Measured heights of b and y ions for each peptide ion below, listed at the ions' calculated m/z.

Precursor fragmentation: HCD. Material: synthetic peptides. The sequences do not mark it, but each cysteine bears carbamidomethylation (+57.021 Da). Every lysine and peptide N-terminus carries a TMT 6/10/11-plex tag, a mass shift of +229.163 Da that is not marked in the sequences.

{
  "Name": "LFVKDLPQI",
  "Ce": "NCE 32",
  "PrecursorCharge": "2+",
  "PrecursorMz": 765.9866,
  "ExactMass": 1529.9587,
  "mz_array": [1188.719,1174.760,1061.676,1041.651,946.649,942.582,700.439,636.410,589.391,587.884,531.342,490.323,473.828,470.297,357.213,343.254,260.160],
  "intensity_array": [70,140,150,30,20,40,350,130,50,559,999,60,60,50,270,120,20],
  "label": ["y8","b6","b5","y7","b4","y6","b8++","b7++","b3","b6++","b5++","b2","b4++","y4","y3","b1","y2"]
}

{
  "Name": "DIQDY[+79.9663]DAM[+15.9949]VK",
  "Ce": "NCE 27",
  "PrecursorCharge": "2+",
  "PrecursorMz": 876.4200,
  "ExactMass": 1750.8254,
  "mz_array": [1407.643,1376.564,1166.500,1130.460,1059.423,1051.473,944.396,808.444,701.367,693.417,622.380,586.340,475.344,458.281,376.276,345.197],
  "intensity_array": [250,320,160,120,909,529,100,70,909,999,120,320,360,729,959,759],
  "label": ["y9","b9","y7","b7","b6","y6","b5","y5","b4","y4","y3","b3","y2","b2","y1","b1"]
}

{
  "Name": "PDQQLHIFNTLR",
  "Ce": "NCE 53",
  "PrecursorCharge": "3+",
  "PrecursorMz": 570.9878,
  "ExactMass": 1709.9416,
  "mz_array": [900.505,811.451,763.446,698.367,650.362,570.308,503.294,474.759,442.250,389.251,288.203,175.119],
  "intensity_array": [26,65,52,272,104,363,39,13,999,26,65,311],
  "label": ["y7","b5","y6","b4","y5","b3","y4","b6++","b2","y3","y2","y1"]
}

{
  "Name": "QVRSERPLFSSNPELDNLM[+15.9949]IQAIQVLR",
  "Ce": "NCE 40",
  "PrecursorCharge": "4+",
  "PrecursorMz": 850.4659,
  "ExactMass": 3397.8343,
  "mz_array": [1230.131,1156.613,1100.071,1087.629,1043.050,985.536,940.594,929.488,928.994,864.473,829.473,827.510,820.423,815.947,771.411,758.925,733.717,715.409,699.451,695.702,671.893,657.882,628.414,619.665,613.398,598.359,576.651,544.300,515.330,493.291,457.297,415.240,387.271,358.229,307.203,288.203,175.119,120.081],
  "intensity_array": [20,100,609,100,999,110,679,430,679,50,100,749,30,739,100,70,250,40,609,609,20,20,300,430,20,20,130,250,240,80,10,30,110,50,20,110,460,70],
  "label": ["b19++","b18++","b17++","y9","b16++","b15++","y8","y24+++","b14++","b13++","b5","y7","b19+++","b12++","b18+++","b11++","b17+++","b10++","y6","b16+++","b9++","y11++","y5","b14+++","b3","b8++","b13+++","b12+++","y4","b6++","b2","b5++","y3","b1","b3++","y2","y1","immonium F"]
}

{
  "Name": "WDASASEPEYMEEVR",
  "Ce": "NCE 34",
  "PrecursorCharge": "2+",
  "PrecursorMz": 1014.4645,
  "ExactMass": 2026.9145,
  "mz_array": [1754.742,1612.680,1497.653,1426.615,1365.616,1339.583,1268.546,1202.553,1181.514,1052.472,976.457,847.415,826.376,760.383,689.346,663.313,602.314,532.273,531.276,416.250,403.230,274.187,175.119],
  "intensity_array": [80,200,480,180,110,170,210,250,80,709,679,220,270,240,230,60,200,170,999,330,170,549,320],
  "label": ["b13","y14","y13","y12","b10","y11","y10","b9","y9","y8","b7","b6","y6","b5","b4","y5","b3","y4","b2","b1","y3","y2","y1"]
}

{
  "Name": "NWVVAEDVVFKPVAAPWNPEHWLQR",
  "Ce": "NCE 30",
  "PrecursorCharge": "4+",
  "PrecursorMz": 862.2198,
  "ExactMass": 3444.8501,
  "mz_array": [1362.670,1265.617,1241.673,1241.188,1184.167,1152.634,1142.604,1103.100,1079.538,1042.601,1029.565,1007.082,971.564,965.495,873.503,801.781,799.466,739.400,728.429,681.839,629.361,602.341,540.273,530.292,483.251,416.262,370.204,175.119],
  "intensity_array": [230,77,461,154,77,154,154,230,307,999,77,307,154,922,692,77,154,307,384,461,230,154,230,77,538,77,154,77],
  "label": ["y10","y9","b9","b18++","b17++","y17++","b8","y16++","y8","b15++","y15++","b14++","b13++","y7","b11++","y18+++","b5","y5","b4","y10++","b3","y4","y8++","b2","y7++","y3","y5++","y1"]
}

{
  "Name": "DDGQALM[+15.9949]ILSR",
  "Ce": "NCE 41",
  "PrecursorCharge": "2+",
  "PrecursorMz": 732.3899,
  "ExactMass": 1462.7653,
  "mz_array": [976.461,829.425,716.341,645.304,560.295,517.246,488.319,460.224,375.235,345.197,262.151,175.119],
  "intensity_array": [50,460,999,679,50,160,160,589,120,330,140,629],
  "label": ["b7","b6","b5","b4","y10++","b3","y4","b2","y3","b1","y2","y1"]
}